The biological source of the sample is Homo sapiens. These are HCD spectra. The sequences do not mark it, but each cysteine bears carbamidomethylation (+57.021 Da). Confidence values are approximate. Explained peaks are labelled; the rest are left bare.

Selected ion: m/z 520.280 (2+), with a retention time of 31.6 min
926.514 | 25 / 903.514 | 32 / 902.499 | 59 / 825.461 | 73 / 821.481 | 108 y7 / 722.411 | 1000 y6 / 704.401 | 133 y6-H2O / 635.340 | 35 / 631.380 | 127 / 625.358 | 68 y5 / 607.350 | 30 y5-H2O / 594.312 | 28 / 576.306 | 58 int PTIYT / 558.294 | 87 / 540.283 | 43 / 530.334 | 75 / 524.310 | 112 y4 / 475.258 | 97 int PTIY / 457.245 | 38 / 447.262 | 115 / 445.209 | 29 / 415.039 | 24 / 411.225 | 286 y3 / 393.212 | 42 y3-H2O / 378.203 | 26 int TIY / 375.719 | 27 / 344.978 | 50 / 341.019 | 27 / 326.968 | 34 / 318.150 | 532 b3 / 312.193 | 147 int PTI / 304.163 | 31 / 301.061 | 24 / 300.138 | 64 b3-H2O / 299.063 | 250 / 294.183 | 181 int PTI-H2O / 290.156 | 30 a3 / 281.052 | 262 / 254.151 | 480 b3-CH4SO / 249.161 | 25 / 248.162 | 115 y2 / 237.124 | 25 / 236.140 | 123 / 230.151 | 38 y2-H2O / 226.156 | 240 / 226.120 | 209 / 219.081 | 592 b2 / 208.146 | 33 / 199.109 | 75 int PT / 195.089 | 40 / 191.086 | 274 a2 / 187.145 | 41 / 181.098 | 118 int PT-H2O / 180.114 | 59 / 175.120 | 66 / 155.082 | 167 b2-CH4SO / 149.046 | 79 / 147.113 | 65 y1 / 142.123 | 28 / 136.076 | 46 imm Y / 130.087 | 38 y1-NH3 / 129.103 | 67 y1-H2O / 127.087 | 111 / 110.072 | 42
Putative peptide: M[Oxidation]AVPTIYTK
ID confidence: 0.99
Monoisotopic mass: 1038.5420 Da; Share of listed intensity explained: 66%; Observed mass: 1038.545 Da; Residues whose order the peaks leave open: M1-A2